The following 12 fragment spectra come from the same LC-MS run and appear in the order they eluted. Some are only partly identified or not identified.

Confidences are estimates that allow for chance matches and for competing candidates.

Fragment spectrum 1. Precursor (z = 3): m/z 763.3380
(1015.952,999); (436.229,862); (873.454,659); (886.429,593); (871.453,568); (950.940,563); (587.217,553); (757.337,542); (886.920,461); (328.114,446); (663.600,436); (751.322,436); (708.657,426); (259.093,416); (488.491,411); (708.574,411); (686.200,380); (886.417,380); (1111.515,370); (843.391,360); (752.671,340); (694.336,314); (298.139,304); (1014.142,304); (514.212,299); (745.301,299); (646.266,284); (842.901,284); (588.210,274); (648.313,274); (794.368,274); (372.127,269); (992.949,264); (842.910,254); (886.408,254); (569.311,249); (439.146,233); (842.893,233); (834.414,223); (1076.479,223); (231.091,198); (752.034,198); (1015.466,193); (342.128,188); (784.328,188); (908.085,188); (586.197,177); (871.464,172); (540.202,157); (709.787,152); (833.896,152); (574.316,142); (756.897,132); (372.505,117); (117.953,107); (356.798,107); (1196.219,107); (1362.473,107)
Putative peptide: EEEESPAEGSKDEPAEQGELK
P(correct): 90%
PTMs: none; Neutral mass: 2286.992 Da; Residues whose order the peaks leave open: A7-E8, G9-E13, P14-E16, Q17-K21
Peak annotations: 259.093 = b2, 298.139 = int PAE, 342.128 = int DEP, 436.229 = y8++, 574.316 = y5, 586.197 = b5-H2O, 694.336 = y13++, 757.337 = parent-H2O+++, 784.328 = b15-H2O++, 794.368 = y15++, 833.896 = y16-H2O++, 842.901 = y16++, 871.453 = y8, 886.417 = y17++, 886.920 = y17++ M+1, 950.940 = y18++, 1015.466 = y19++

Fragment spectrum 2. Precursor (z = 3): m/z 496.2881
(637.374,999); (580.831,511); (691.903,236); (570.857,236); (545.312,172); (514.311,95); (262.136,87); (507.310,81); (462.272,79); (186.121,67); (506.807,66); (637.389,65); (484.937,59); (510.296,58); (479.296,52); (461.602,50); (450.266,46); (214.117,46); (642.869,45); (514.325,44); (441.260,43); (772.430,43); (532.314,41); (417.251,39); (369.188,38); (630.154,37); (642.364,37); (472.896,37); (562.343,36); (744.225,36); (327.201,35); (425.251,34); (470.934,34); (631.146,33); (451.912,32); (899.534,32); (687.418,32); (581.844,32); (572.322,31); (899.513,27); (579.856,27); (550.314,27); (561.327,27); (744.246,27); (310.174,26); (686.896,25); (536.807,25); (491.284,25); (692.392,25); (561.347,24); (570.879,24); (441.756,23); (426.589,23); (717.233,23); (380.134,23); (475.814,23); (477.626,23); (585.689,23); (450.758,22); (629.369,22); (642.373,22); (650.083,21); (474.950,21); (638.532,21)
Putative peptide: NVLAAMRKAAAKKD
P(correct): 90%
PTMs: none; Neutral mass: 1485.842 Da; Residues whose order the peaks leave open: A5-A9, A10-K12, K13-D14
Peak annotations: 186.121 = a2, 214.117 = b2, 262.136 = y2, 310.174 = b3-NH3, 327.201 = b3, 425.251 = y12+++, 532.314 = y5, 536.807 = y10-NH3++, 545.312 = y10++, 572.322 = y11-NH3++, 580.831 = y11++, 637.374 = y12++, 686.896 = y13++

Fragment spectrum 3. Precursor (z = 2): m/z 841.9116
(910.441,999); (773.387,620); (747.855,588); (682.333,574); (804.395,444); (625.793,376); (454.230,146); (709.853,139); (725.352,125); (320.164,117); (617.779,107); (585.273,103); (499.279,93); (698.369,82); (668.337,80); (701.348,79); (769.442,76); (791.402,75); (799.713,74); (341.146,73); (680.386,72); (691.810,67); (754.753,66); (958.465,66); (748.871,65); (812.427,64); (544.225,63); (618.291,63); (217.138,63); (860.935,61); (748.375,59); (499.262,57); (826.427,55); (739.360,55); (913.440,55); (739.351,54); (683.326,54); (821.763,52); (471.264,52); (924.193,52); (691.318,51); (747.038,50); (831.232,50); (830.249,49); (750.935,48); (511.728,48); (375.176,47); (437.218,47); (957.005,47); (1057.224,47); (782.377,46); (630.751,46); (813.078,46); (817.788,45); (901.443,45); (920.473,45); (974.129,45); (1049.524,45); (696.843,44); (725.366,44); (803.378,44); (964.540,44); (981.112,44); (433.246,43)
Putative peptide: LNRDPEGQPGGELMLG
P(correct): 99%
PTMs: none; Neutral mass: 1681.809 Da; Residues whose order the peaks leave open: L1-D4, P5-E6, P9-E12
Peak annotations: 320.164 = y3, 341.146 = int PGGE, 433.246 = y4, 454.230 = int PGGEL, 471.264 = a4, 499.262 = b4, 585.273 = int PGGELM, 625.793 = b12++, 682.333 = b13++, 725.352 = b6, 747.855 = b14++, 773.387 = y8, 782.377 = b7, 804.395 = b15++, 901.443 = y9, 910.441 = b8, 958.465 = y10

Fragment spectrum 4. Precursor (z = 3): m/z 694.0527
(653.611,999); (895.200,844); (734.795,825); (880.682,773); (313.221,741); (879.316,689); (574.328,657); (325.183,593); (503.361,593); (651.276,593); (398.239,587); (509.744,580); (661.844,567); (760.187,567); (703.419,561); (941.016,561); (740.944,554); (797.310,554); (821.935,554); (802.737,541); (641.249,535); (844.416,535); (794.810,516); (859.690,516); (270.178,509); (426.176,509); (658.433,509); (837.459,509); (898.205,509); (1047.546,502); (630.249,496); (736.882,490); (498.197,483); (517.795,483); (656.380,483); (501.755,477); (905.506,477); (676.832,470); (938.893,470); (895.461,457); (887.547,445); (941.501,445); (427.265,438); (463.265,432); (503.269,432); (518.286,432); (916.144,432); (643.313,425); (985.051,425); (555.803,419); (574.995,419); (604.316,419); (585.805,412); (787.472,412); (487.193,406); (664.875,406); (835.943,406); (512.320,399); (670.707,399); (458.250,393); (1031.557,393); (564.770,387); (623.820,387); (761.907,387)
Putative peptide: AKLGAVYTEGGFVEGVNKKL
P(correct): 90%
PTMs: none; Neutral mass: 2079.136 Da; Residues whose order the peaks leave open: A1-K2, G4-Y7, T8-E9, F12-V13, G15-L20
Peak annotations: 313.221 = b3, 458.250 = b9-H2O++, 574.328 = y11++, 658.433 = y6, 703.419 = b7, 761.907 = y14-H2O++, 787.472 = y7, 941.016 = y18++, 1047.546 = b11

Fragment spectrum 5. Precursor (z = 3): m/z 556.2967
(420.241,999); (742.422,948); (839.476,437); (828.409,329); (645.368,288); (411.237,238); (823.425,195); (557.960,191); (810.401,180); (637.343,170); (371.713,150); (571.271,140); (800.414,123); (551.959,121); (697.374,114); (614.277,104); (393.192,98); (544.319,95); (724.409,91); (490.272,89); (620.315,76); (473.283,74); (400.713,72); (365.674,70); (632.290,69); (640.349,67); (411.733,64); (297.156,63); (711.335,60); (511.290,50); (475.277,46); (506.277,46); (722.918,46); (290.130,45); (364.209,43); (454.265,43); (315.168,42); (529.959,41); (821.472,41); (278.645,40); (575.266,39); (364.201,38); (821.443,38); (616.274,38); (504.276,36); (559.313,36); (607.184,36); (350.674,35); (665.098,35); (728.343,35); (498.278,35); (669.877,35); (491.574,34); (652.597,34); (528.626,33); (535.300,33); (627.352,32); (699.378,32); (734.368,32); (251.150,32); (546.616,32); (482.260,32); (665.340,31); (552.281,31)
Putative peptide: EKWMGPVPPTANARL
P(correct): 99%
PTMs: none; Neutral mass: 1665.868 Da; Residues whose order the peaks leave open: E1-M4, P6-V7, N12-L15
Peak annotations: 371.713 = y7++, 411.237 = y8-H2O++, 420.241 = y8++, 473.283 = y4, 544.319 = y5, 552.281 = int PPTANA, 575.266 = b4, 614.277 = b5-H2O, 627.352 = y6-H2O, 632.290 = b5, 645.368 = y6, 711.335 = b6-H2O, 724.409 = y7-H2O, 742.422 = y7, 800.414 = a7, 810.401 = b7-H2O, 821.472 = y8-H2O, 828.409 = b7, 839.476 = y8

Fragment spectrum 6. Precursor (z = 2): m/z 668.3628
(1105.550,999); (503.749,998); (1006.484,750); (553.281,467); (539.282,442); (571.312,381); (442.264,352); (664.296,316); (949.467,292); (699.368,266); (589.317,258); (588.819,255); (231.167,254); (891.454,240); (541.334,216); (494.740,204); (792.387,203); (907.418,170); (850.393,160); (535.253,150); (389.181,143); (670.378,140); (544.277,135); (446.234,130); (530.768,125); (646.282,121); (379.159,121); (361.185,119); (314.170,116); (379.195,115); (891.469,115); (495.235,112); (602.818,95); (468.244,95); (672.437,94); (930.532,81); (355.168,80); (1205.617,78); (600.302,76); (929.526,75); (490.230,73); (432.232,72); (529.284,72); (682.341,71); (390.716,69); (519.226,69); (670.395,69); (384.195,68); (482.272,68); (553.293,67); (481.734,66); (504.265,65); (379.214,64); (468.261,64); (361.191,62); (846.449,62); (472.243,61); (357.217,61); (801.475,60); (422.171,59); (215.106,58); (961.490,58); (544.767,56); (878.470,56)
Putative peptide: VGSYQEKVDVVL
P(correct): 99%
PTMs: none; Neutral mass: 1334.711 Da; Residues whose order the peaks leave open: V1-Y4
Peak annotations: 231.167 = y2, 314.170 = int VDV, 357.217 = int EKV, 389.181 = b4-H2O, 442.264 = int KVDV, 446.234 = b8++, 472.243 = int EKVD, 494.740 = b9-H2O++, 495.235 = b9-NH3++, 503.749 = b9++, 535.253 = b5, 544.277 = b10-H2O++, 544.767 = b10-NH3++, 553.281 = b10++, 602.818 = b11++, 646.282 = b6-H2O, 664.296 = b6, 672.437 = y6, 792.387 = b7, 801.475 = y7, 891.454 = b8, 929.526 = y8, 930.532 = y8 M+1, 1006.484 = b9, 1105.550 = b10

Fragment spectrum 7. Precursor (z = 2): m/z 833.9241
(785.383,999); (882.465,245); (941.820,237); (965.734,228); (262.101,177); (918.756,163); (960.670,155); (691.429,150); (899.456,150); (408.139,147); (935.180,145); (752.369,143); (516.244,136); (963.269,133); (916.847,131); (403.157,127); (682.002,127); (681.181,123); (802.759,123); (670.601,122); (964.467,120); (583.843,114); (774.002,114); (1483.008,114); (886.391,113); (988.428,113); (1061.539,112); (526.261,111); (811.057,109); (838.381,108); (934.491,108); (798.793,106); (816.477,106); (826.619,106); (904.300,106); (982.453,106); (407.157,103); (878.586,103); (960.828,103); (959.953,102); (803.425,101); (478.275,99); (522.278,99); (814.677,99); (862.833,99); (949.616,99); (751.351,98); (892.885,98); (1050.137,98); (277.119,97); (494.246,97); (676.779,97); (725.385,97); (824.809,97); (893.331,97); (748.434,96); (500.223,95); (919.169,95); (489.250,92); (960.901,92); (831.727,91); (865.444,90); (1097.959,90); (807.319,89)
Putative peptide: SSNNLGPVLPPTNVGSN
P(correct): 90%
PTMs: none; Neutral mass: 1665.834 Da; Residues whose order the peaks leave open: S1-N4, G6-L9, P10-V14, G15-N17
Peak annotations: 277.119 = y3, 403.157 = b4, 516.244 = b5, 752.369 = b8-NH3, 785.383 = y8, 865.444 = b9-NH3, 882.465 = b9

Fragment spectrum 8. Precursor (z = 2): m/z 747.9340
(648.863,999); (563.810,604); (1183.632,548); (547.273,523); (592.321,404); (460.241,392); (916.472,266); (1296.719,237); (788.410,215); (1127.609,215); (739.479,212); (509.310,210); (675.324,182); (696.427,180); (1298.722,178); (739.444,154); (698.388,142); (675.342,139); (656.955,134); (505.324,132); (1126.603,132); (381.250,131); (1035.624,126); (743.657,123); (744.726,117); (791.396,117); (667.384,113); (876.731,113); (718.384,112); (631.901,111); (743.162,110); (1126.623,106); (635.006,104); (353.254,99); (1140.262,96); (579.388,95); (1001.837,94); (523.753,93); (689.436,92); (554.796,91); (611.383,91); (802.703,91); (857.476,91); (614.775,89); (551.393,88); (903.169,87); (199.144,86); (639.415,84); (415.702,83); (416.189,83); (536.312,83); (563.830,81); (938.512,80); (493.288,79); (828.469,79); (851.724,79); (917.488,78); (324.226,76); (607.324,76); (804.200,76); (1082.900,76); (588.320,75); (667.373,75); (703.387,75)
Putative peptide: VVLGPIQLQSPSKE
P(correct): 99%
PTMs: none; Neutral mass: 1493.853 Da; Residues whose order the peaks leave open: P5-I6, P11-E14
Peak annotations: 199.144 = b2, 381.250 = int LGPI, 460.241 = y4, 547.273 = y5, 551.393 = a6, 563.810 = y10++, 579.388 = b6, 592.321 = y11++, 648.863 = y12++, 675.324 = y6, 689.436 = b7-H2O, 698.388 = y13++, 788.410 = y7, 916.472 = y8, 1035.624 = b10, 1126.603 = y10, 1183.632 = y11, 1296.719 = y12

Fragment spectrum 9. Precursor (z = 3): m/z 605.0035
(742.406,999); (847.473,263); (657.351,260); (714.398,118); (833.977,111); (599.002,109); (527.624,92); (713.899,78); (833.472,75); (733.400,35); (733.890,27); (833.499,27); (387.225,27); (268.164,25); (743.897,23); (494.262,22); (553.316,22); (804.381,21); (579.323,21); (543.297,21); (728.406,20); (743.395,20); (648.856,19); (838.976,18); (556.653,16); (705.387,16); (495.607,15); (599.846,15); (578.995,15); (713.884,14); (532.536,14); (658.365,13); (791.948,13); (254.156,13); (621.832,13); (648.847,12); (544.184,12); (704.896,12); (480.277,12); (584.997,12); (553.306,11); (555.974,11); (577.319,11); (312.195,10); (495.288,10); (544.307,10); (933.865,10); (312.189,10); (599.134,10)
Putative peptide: RPAIDYNRVLDLGPIT
P(correct): 90%
PTMs: none; Neutral mass: 1811.989 Da; Residues whose order the peaks leave open: R1-D5, Y6-V9, P14-I15
Peak annotations: 268.164 = int LGP, 312.189 = y3-H2O, 387.225 = y4, 543.297 = b9++, 553.306 = b5, 599.002 = parent-H2O+++, 599.846 = b10++, 648.847 = b11-NH3++, 657.351 = b11++, 704.896 = b12-H2O++, 705.387 = b12-NH3++, 713.899 = b12++, 714.398 = b12++ M+1, 733.400 = b13-H2O++, 733.890 = b13-NH3++, 742.406 = b13++, 847.473 = b15++

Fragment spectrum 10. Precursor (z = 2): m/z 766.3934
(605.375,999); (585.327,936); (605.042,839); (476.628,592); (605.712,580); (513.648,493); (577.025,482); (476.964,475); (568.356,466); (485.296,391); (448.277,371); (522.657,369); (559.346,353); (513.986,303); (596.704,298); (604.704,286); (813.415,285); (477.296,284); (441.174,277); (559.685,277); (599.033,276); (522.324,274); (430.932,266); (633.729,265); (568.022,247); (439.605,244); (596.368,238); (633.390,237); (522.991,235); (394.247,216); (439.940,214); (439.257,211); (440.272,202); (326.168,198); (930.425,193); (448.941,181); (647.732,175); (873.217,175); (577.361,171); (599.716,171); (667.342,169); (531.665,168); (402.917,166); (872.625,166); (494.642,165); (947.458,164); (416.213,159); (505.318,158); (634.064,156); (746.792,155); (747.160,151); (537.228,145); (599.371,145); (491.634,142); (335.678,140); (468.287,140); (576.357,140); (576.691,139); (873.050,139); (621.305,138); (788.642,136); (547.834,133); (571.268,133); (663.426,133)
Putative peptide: NTLSFGVNNPDLLQ
P(correct): 60%
Also possible: something else 40%
Neutral mass: 1530.772 Da
Peak annotations: 416.213 = b4, 585.327 = y5, 813.415 = y7, 930.425 = b9-NH3, 947.458 = b9

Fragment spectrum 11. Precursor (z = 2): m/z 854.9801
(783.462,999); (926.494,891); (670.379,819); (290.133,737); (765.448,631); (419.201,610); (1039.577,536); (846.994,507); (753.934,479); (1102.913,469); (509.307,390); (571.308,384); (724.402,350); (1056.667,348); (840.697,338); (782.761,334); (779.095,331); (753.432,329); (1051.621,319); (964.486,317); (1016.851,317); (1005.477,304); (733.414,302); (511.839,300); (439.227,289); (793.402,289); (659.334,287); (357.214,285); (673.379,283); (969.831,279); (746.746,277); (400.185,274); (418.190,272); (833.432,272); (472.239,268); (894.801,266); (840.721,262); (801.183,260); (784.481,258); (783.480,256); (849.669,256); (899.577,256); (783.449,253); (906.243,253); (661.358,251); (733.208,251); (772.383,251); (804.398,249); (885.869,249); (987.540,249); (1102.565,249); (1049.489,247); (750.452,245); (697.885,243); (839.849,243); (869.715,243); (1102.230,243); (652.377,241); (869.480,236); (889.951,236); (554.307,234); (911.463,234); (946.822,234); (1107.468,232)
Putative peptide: EKVDVVLGPIQLQSPS
P(correct): 99%
PTMs: none; Neutral mass: 1707.946 Da; Residues whose order the peaks leave open: E1-V3, P9-I10, Q11-L12, P15-S16
Peak annotations: 290.133 = y3, 357.214 = b3, 400.185 = y4-H2O, 418.190 = y4, 472.239 = b4, 571.308 = b5, 652.377 = b6-H2O, 659.334 = y6, 670.379 = b6, 753.934 = b14++, 765.448 = b7-H2O, 783.462 = b7, 869.480 = y8, 926.494 = y9, 1039.577 = y10

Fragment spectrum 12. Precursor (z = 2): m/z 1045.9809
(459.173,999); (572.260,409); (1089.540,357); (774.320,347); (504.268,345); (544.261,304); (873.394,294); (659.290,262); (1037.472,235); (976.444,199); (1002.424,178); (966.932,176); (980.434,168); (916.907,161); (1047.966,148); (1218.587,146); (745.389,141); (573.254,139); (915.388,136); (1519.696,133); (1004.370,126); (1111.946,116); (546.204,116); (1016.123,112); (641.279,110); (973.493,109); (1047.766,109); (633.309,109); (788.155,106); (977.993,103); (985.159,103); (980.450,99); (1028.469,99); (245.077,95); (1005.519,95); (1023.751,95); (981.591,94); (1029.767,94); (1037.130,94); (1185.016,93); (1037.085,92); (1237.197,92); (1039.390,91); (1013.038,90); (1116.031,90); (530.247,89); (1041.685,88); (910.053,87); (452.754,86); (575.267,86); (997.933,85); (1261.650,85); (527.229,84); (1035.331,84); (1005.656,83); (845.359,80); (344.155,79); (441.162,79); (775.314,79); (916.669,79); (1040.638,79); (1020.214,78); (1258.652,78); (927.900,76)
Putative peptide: DDIDLSDVELDDLEKDEL
P(correct): 99%
PTMs: none; Neutral mass: 2089.947 Da; Residues whose order the peaks leave open: D1-D4, D11-L13, K15-E17
Peak annotations: 245.077 = int DE, 441.162 = b4-H2O, 459.173 = b4, 504.268 = y4, 544.261 = a5, 572.260 = b5, 633.309 = y5, 641.279 = b6-H2O, 659.290 = b6, 774.320 = b7, 873.394 = b8, 976.444 = y8, 980.434 = b17++, 1002.424 = b9, 1037.472 = parent-NH3++, 1089.540 = y9, 1218.587 = y10, 1519.696 = y13

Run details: Taxon: Mus musculus. Experimental condition: material: pancreas; extract: endogenous peptide extract. No enzymatic digestion preceded the measurement of these peptides. The experiment used timsTOF HT as its mass spectrometer.